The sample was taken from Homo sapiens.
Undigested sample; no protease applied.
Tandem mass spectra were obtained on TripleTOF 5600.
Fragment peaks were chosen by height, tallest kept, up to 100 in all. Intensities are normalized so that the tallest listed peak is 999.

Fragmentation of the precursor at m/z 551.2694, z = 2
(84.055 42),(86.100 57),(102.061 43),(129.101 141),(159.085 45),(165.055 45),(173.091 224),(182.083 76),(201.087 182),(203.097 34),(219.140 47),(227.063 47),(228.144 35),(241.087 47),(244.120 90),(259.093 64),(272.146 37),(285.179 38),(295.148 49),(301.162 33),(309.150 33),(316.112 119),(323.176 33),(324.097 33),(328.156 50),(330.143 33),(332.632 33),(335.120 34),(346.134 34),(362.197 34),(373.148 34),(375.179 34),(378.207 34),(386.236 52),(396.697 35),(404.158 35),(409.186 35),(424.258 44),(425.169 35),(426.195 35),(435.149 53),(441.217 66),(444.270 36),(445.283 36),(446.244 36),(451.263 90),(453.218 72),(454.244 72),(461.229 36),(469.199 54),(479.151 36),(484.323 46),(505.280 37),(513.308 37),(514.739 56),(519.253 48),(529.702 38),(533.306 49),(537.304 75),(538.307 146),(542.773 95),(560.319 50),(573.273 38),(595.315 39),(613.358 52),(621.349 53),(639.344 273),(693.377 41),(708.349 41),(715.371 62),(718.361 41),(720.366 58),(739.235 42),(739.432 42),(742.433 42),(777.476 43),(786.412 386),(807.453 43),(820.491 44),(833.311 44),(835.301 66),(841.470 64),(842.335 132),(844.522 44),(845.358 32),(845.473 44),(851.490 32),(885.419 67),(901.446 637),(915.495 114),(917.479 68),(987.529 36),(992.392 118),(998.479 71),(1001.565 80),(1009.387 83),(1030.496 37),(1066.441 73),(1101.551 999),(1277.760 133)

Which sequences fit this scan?
AEDFTSRLY
Assignment confidence: near certain, 99%
Next best: none close

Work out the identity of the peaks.
* 182.08 = y1
* 451.26 = y3
* 538.31 = y4
* 639.34 = y5
* 786.41 = y6
* 901.45 = y7
* 1030.50 = y8
* 201.09 = b2
* 316.11 = b3
* 173.09 = a2

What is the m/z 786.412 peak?
m/z 786.412 is identified as y6, representing the last 6 residues (FTSRLY), charge 1+.

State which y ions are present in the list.
y1, y3, y4, y5, y6, y7 and y8.